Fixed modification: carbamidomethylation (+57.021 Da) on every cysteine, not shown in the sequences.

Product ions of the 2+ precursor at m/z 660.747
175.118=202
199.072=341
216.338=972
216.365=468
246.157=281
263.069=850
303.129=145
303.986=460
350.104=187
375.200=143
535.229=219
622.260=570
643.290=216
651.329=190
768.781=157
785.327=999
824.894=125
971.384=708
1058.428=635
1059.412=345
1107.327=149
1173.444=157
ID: M(ox)DSGEYSCEAR (99%)
Modified residues: oxidation on M1; Monoisotopic mass: 1319.4758 Da; Intensity explained: 62%; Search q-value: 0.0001; Measured neutral mass: 1319.479 Da
Assigned peaks: 175.118 is y1 | 199.072 is b2-CH4SO | 246.157 is y2 | 263.069 is b2 | 350.104 is b3 | 375.200 is y3 | 535.229 is y4 | 622.260 is y5 | 785.327 is y6 | 971.384 is y8 | 1058.428 is y9 | 1173.444 is y10

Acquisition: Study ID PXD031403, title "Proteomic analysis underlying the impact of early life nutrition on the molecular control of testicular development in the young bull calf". The origin of the sample is Bos taurus. The sample was digested using trypsin. The peptide ions were fragmented by HCD; the mass spectrometer was Q Exactive.